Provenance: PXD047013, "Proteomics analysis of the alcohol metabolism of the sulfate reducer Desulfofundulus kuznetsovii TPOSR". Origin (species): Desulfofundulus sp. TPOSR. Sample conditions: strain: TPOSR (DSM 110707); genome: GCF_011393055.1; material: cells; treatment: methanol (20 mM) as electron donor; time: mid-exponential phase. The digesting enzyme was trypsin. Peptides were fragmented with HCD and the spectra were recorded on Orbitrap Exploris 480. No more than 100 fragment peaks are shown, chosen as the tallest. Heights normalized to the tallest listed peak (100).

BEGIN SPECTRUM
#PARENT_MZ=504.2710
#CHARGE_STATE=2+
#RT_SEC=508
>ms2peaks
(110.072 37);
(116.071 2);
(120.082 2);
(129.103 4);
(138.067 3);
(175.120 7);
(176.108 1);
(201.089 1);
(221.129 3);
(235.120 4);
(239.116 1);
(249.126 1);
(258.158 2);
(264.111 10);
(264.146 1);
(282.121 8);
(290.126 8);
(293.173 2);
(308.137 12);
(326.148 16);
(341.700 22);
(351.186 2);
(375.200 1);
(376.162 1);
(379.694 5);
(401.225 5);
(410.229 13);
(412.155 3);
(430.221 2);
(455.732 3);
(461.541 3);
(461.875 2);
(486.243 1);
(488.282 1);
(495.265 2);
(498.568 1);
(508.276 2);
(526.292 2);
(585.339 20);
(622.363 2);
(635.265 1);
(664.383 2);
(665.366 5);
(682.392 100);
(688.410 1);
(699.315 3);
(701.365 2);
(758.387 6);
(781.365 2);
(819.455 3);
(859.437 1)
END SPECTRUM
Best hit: STHPPIAER (prob. 99%)
Molecular formula: C43H70N14O14 | Matched intensity: 75% | Bonds covered: 6 of 8 | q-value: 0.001 | Protein match: Protease HtpX homolog (htpX, A0A1M6MHD0) | Residues: 265-273 | Measured neutral mass: 1006.527 Da
Annotated peaks:
* 682.392 = y(6)
* 110.072 = imm H
* 341.700 = y(6)^2
* 585.339 = y(5)
* 326.148 = b(3)
* 410.229 = y(7)^2
* 308.137 = b(3)-H2O
* 175.120 = y(1)
* 401.225 = y(7)-H2O^2
* 665.366 = y(6)-NH3
* 235.120 = internal HP
* 819.455 = y(7)
* 495.265 = precursor-H2O^2
* 293.173 = y(5)^2
* 508.276 = internal PPIAE
* 664.383 = y(6)-H2O
* 488.282 = y(4)
* 239.116 = internal TH
* 375.200 = y(3)
* 201.089 = internal AE